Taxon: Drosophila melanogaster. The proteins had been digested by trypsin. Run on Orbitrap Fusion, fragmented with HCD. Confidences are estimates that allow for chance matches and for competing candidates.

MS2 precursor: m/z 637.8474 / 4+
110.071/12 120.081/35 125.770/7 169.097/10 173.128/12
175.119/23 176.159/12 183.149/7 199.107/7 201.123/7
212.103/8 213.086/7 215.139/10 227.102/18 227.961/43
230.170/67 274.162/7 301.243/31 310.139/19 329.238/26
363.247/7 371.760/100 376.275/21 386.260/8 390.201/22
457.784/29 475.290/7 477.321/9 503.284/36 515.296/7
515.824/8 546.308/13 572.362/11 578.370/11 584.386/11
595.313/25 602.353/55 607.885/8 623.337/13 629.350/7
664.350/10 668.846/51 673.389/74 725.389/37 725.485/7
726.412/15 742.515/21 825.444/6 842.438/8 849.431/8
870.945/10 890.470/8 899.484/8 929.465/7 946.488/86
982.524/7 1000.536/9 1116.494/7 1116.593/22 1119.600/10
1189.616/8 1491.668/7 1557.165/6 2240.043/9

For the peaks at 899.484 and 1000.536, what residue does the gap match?
With a residue mass of 101.048, threonine (T) matches the gap of 101.052.

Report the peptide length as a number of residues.
It contains 18 residues.

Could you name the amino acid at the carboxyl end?
Arginine, i.e. R.

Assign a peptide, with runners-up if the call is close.
  (tmt)-C(cam)IVAPETVIFC(cam)DGDPIK(tmt)R | near certain

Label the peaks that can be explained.
m/z 371.760: y4^2+
m/z 673.389: b4
m/z 230.170: intact tag
m/z 602.353: b3
m/z 668.846: y9^2+
m/z 725.389: y10^2+
m/z 503.284: b2
m/z 120.081: imm. F
m/z 457.784: y6^2+
m/z 595.313: y8^2+
m/z 175.119: y1
m/z 390.201: b1
m/z 742.515: y4
m/z 227.102: int PE
m/z 173.128: int TV-CO
m/z 169.097: int AP
m/z 1000.536: b7
m/z 1189.616: y8
m/z 899.484: b6
m/z 475.290: a2
m/z 725.485: y4-NH3
m/z 982.524: b7-H2O
m/z 363.247: y4-NH3^2+
m/z 213.086: int DP
m/z 199.107: int PE-CO
m/z 515.296: y7^2+
m/z 201.123: int TV
m/z 825.444: y12^2+

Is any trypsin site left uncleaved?
1, namely after K17.

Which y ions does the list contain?
y1, y4, y6, y7, y8, y9, y10 and y12.